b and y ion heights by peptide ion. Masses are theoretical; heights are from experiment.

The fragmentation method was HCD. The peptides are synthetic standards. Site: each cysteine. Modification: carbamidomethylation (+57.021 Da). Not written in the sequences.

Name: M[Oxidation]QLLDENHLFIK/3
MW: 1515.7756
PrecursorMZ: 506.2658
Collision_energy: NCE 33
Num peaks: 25
147.113 100 y1
260.197 34 y2
276.101 50 b2
329.208 16 y5^2
386.229 19 y6^2
389.185 34 b3
407.265 36 y3
450.751 23 y7^2
499.224 17 b8^2
502.269 4 b4
508.264 79 y8^2
520.349 37 y4
555.766 12 b9^2
564.806 94 y9^2
617.296 5 b5
621.348 30 y10^2
629.300 2 b10^2
657.408 18 y5
685.377 1 y11^2
746.339 1 b6
771.451 13 y6
860.382 3 b7
900.494 12 y7
1015.521 32 y8
1128.605 9 y9

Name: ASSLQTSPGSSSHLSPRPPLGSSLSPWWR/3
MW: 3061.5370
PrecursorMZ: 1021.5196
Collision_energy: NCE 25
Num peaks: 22
175.119 9 y1
246.108 9 b3
359.193 15 b4
487.251 21 b5
588.299 16 b6
675.331 18 b7
691.864 5 y12^2
772.384 5 b8
818.441 21 y14^2
840.919 5 b17^2
844.446 5 y6
861.957 32 y15^2
918.499 9 y16^2
1030.545 8 y18^2
1074.061 8 y19^2
1146.088 9 y21^2
1194.614 100 y22^2
1238.130 41 y23^2
1285.669 8 y11
1288.654 40 y24^2
1340.644 6 b14
1351.680 33 b27^2

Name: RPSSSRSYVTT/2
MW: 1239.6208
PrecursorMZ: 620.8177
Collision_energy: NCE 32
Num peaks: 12
120.066 11 y1
221.113 34 y2
336.183 20 b6^2
379.699 13 b7^2
461.230 12 b8^2
510.765 25 b9^2
515.257 6 b5
542.767 9 y10^2
561.289 51 b10^2
900.442 6 y8
987.474 13 y9
1084.527 100 y10